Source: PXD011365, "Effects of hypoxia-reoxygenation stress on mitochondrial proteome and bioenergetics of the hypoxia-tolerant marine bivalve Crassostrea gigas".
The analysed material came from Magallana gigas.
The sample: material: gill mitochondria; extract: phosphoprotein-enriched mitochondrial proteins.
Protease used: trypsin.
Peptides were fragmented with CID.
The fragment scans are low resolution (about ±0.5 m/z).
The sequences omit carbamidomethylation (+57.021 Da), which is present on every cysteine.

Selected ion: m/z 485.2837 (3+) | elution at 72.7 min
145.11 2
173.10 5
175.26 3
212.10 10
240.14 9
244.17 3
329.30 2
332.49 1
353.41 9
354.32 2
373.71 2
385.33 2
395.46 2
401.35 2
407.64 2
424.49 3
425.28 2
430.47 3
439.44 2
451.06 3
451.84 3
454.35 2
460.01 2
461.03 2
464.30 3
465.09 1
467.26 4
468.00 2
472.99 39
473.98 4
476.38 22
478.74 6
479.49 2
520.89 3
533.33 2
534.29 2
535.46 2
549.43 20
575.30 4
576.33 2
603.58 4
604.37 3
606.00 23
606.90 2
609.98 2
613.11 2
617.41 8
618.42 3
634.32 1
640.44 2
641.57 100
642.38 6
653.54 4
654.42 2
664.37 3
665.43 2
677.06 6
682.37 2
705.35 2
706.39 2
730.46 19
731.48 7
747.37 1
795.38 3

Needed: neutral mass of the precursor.
In daltons, 1452.829, from (m/z − 1.00728) × 3.

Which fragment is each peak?
175.26 y1, 464.30 y8 2+, 520.89 y9 2+, 549.43 y10 2+, 606.00 y11 2+, 641.57 y12 2+, 677.06 y13 2+, 173.10 b2, 244.17 b3

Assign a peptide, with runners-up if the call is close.
1) TAALGILGKDEPIR 0.99

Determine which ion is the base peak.
m/z 641.57 is y12 2+: the last 12 residues (ALGILGKDEPIR), charge 2+.

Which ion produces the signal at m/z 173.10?
The peak at m/z 173.10 is assigned to b2, which represents the first 2 residues (TA), charge 1+.

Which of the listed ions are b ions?
b2 and b3.